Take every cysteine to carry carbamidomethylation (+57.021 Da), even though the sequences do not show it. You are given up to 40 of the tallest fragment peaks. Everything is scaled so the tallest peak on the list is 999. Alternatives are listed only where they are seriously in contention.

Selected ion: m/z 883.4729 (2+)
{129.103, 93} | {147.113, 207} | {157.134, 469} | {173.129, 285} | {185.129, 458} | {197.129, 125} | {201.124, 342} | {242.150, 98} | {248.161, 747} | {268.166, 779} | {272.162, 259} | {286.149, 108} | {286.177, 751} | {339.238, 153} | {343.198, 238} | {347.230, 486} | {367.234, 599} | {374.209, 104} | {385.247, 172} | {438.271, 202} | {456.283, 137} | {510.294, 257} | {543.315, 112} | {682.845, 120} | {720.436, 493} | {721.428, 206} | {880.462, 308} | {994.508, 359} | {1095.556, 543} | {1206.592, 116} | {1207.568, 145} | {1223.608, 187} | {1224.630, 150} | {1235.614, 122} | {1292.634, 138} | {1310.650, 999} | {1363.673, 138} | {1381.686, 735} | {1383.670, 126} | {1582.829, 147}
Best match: AITVASQTNCPLYVTK, 99%
Mods: only the fixed ones | Precursor error: +13.1 ppm | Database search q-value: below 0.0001 | Source protein: Dihydropyrimidinase-related protein 3 (Dpysl3, Q62188) | Residues: 239-254 | Protein's organism: Mus musculus | Precursor neutral mass: 1764.931 Da
Peak labels:
1310.65 y11
268.17 b3-H2O
286.18 b3
248.16 y2
1381.69 y12
367.23 b4-H2O
1095.56 y9
720.44 y6
347.23 y3
157.13 a2
185.13 b2
994.51 y8
201.12 TV internal
880.46 y7
173.13 TV-CO internal
272.16 TVA internal
510.29 y4
147.11 y1
438.27 b5-H2O
1223.61 y10
385.25 b4
1292.63 y11-H2O
1363.67 y12-H2O
456.28 b5
1206.59 y10-NH3
543.32 b6
374.21 PLY internal
129.10 y1-H2O

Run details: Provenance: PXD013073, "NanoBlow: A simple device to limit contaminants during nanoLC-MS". Taxonomy: Mus musculus. Enzyme: trypsin. Instrument and fragmentation method: Q Exactive, HCD.